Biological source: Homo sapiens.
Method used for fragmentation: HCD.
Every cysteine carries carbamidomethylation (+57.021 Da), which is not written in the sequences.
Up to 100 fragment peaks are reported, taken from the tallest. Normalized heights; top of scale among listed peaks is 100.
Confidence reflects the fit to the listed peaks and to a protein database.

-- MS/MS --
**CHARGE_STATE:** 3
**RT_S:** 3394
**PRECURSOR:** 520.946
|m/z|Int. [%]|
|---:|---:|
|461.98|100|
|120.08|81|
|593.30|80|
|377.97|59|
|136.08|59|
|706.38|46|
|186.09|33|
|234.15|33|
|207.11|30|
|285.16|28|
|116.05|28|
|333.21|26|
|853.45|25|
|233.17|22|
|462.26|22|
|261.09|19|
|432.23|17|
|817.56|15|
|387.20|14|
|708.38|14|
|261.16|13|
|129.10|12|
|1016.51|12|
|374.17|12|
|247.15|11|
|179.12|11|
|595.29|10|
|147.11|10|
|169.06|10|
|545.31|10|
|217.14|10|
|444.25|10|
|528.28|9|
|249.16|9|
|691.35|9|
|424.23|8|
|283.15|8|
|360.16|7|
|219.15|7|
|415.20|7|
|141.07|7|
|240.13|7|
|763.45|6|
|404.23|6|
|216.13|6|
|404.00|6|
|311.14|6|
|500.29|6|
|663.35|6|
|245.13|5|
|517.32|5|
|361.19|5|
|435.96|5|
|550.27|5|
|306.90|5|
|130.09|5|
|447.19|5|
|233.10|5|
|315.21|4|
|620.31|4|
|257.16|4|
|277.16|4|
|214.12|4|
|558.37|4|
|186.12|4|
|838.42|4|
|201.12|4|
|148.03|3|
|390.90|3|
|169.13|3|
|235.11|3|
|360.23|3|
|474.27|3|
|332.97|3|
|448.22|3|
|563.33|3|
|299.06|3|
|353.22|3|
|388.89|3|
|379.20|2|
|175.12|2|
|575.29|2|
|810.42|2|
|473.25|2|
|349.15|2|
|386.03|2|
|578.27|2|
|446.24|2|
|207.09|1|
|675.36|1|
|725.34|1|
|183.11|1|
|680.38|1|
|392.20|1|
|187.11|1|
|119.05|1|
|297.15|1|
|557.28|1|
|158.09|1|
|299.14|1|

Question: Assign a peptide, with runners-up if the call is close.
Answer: ANVFIYFIMEVSK (almost certain)

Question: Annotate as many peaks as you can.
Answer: y1 = 147.11; y2 = 234.15; y3 = 333.21; y4 = 462.26; y5 = 593.30; y5(2+) = 297.15; y6 = 706.38; y7 = 853.45; y8 = 1016.51; b2 = 186.09; b3 = 285.16; b4 = 432.23; b5 = 545.31; b6 = 708.38; y1-H2O = 129.10; y1-NH3 = 130.09; y2-H2O = 216.13; y3-H2O = 315.21; y4-H2O = 444.25; y5-H2O = 575.29; b2-NH3 = 169.06; b4-NH3 = 415.20; b5-NH3 = 528.28; b6-NH3 = 691.35; b7-NH3 = 838.42; a2 = 158.09; a3 = 257.16; a4 = 404.23; a5 = 517.32; a6 = 680.38; NV-CO internal = 186.12; VS internal = 187.11; NV internal = 214.12; IM-CO internal = 217.14; VF-CO internal = 219.15; ME-CO internal = 233.10; FI-CO internal = 233.17; IM internal = 245.13; VF internal = 247.15; IY-CO internal = 249.16; ME internal = 261.09; FI internal = 261.16; IY internal = 277.16; YF-CO internal = 283.15; YF internal = 311.14; MEV internal = 360.16; VFI internal = 360.23; IME internal = 374.17; FIM internal = 392.20; FIY internal = 424.23; MEVS internal = 447.19; IMEV internal = 473.25; NVFI internal = 474.27; imm. F = 120.08; imm. Y = 136.08

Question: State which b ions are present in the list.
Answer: b2, b3, b4, b5 and b6.

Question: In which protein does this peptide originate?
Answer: N-acetyllactosaminide beta-1,3-N-acetylglucosaminyltransferase 2 (B3GNT2, Q9NY97), residues 17 to 29.

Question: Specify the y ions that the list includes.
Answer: y1, y2, y3, y4, y5, y6, y7 and y8.